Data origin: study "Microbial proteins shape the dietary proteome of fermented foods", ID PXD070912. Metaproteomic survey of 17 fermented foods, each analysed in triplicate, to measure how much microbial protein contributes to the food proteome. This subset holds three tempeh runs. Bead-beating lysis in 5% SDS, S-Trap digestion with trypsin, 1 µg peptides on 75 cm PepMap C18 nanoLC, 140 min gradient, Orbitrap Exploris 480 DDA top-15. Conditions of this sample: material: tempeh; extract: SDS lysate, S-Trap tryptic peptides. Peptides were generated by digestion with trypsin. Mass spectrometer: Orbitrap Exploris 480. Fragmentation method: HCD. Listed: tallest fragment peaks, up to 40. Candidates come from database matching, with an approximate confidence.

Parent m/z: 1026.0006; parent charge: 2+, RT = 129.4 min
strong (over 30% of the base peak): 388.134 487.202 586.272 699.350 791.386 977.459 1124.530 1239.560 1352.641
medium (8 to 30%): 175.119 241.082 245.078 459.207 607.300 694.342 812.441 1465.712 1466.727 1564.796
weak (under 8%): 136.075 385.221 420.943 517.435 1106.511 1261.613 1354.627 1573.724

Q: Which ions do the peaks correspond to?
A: 175.12 y1 +R; 607.30 y5; 791.39 y7 +PS; 977.46 y8 +W; 1124.53 y9 +F; 1239.56 y10 +D; 1352.64 y11 +L; 1465.71 y12 +L; 1564.80 y13 +V; 388.13 b3 +[Acetyl]-TDE; 487.20 b4 +V; 586.27 b5 +V; 699.35 b6 +L; 812.44 b7 +L; 1106.51 y9-H2O; 241.08 b2-H2O; 459.21 a4; 245.08 DE internal; 1466.73 y12 iso1

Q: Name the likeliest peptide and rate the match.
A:
- [Acetyl]-TDEVVLLDFWPSPFGMR - 99%

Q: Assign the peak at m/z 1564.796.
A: That peak, m/z 1564.796, is y13: the last 13 residues (VLLDFWPSPFGMR), charge 1+.

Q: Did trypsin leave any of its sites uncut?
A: Missed cleavages: none.

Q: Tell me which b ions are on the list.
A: b3, b4, b5, b6 and b7.

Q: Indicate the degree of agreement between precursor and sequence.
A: That is an error of -0.2 ppm, since the calculated m/z is 1026.0008.